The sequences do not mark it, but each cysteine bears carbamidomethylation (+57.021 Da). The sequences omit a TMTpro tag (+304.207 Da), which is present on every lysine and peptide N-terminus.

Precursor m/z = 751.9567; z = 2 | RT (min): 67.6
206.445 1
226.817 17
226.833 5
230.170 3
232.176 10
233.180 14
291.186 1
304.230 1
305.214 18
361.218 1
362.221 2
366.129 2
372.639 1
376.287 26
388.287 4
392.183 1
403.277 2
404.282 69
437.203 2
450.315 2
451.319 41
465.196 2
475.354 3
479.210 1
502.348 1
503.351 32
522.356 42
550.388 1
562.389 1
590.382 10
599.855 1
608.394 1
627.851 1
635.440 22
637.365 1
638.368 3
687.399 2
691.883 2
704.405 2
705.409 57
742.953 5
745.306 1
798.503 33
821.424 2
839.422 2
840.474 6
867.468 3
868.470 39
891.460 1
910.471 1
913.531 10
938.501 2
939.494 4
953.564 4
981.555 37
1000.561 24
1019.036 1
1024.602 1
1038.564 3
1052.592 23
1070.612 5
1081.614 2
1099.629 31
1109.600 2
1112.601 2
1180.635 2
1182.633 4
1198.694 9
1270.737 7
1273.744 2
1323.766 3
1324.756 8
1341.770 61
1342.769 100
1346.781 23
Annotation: 404.282 b(1) | 705.409 b(4) | 522.356 y(2) | 451.319 y(1) | 868.470 b(5) | 981.555 b(6) | 798.503 y(4) | 503.351 b(2) | 1099.629 y(7) | 376.287 a(1) | 1000.561 y(6) | 1052.592 b(7) | 635.440 y(3) | 305.214 cleaved tag | 590.382 b(3) | 913.531 y(5) | 840.474 a(5) | 742.953 precursor-H2O++ | 953.564 a(6) | 475.354 a(2) | 366.129 int SDY | 1081.614 y(7)-H2O | 465.196 int VSDY | 687.399 b(4)-H2O | 562.389 a(3) | 479.210 int SDYL | 1024.602 a(7) | 392.183 int DYL
First choice: VVSDYLAK - very high, 99%
Chemical formula: C57[13C]14H117N11[15N]4O19
Matched intensity: 62%
Precursor neutral mass: 1501.899 Da

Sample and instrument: Proteolysis was carried out with trypsin. Mass spectrometer used: Orbitrap Fusion Lumos.